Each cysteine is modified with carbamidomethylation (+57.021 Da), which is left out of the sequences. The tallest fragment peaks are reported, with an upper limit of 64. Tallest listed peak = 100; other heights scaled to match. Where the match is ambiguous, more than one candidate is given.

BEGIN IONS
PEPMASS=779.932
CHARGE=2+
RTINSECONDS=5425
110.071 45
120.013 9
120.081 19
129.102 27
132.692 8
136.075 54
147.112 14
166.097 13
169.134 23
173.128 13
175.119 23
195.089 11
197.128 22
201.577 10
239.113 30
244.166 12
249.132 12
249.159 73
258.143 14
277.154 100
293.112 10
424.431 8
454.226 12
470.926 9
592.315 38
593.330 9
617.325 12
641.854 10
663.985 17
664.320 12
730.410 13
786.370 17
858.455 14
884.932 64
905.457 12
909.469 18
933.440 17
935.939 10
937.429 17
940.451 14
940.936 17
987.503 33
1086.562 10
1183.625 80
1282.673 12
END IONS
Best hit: LYVPVEQIDQVQK
ID confidence: probable, 90%
Alternatives: none found
Mods: none; Calculated monoisotopic mass: 1557.8403 Da; Observed mass: 1557.849 Da; Order not fixed by the main ion series: L1-Y2, D9-Q12
Peak labels:
mz,ion
129.102,y1-H2O
136.075,imm(Y)
147.112,y1
169.134,internal VP-CO
197.128,internal VP
249.159,a2
258.143,y2-NH3
277.154,b2
454.226,internal PVEQ
592.315,y10++
617.325,y5
641.854,y11++
730.410,y6
858.455,y7
987.503,y8
1086.562,y9
1183.625,y10

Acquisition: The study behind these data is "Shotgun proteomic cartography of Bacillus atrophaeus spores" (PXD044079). The sample comes from Bacillus atrophaeus ATCC 9372. Sample details: strain: ATCC 9372; material: spores; extract: SDS-PAGE single band, trypsin digest. The digesting enzyme was trypsin. The measurements were made on Q Exactive HF.